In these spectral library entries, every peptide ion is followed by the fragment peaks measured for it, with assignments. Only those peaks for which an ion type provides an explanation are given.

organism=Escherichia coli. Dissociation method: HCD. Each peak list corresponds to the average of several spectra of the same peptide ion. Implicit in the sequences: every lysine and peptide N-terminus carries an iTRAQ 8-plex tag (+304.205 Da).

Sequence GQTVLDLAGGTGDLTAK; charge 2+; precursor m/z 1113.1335
305.210 49 whole tag
362.233 61 b1
451.317 92 y1
462.297 27 a2
490.292 61 b2
522.355 56 y2
573.331 30 b3-H2O
574.314 8 b3-NH3
591.338 77 b3
623.405 26 y3
662.411 27 a4
672.395 13 b4-H2O
690.408 77 b4
736.485 29 y4
803.501 50 b5
918.519 100 b6
1102.656 49 b8
1123.608 37 y9
1159.641 9 b9
1194.651 15 y10
1216.692 10 b10
1307.730 28 y11
1489.766 32 b13
1535.845 14 y13
Match confidence: 99%